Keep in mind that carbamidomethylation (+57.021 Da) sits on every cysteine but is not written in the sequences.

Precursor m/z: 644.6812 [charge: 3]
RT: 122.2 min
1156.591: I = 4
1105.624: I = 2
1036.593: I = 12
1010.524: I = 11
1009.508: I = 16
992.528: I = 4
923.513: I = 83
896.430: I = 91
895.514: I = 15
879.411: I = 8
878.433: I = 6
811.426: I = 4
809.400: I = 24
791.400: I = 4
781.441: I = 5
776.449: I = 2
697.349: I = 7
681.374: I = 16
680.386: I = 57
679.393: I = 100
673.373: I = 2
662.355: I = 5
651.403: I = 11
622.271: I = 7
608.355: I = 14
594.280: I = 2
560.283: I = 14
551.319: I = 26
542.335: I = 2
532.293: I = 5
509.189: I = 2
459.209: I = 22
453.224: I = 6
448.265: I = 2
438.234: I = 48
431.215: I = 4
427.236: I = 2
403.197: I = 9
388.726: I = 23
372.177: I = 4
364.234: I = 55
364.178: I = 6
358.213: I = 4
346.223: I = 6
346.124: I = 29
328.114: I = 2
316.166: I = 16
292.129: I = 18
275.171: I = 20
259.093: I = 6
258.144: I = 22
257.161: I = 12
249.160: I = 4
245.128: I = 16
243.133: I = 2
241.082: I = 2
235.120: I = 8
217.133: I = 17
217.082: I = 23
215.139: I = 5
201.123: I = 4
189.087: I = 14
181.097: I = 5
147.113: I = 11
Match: LLHPFAPFISEEIYQK, confident, 99%
Mods: none | Elemental formula: C94H138N20O24 | Error: +1.3 ppm | Intensity explained: 82% | Bonds covered: 11 of 15 | Protein: Valine--tRNA ligase (valS, Q6MQK8) | Protein positions: 690-705 | Taxon: Bdellovibrio bacteriovorus
Peak annotations: 147.11 y1, 275.17 y2, 438.23 y3, 551.32 y4, 809.40 y6, 896.43 y7, 1156.59 y9, 364.23 b3, 608.36 b5, 679.39 b6, 776.45 b7, 388.73 b7++, 923.51 b8, 1036.59 b9, 257.16 y2-H2O, 258.14 y2-NH3, 662.36 y5-H2O, 791.40 y6-H2O, 878.43 y7-H2O, 879.41 y7-NH3, 346.22 b3-H2O, 1105.62 b10-H2O, 895.51 a8, 189.09 int. SE-CO, 201.12 int. IS, 215.14 int. EI-CO, 217.08 int. SE, 217.13 int. PF-CO, 235.12 int. HP, 241.08 int. EE-H2O, 243.13 int. EI, 245.13 int. PF, 259.09 int. EE, 292.13 int. YQ, 316.17 int. PFA, 328.11 int. SEE-H2O, 346.12 int. SEE, 358.21 int. PFI, 372.18 int. EEI, 453.22 int. HPFA, 459.21 int. ISEE, 560.28 int. PFAPF, 673.37 int. PFAPFI

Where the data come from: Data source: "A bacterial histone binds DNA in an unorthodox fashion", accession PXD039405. Peptides were generated by digestion with trypsin. Peptides were fragmented with HCD.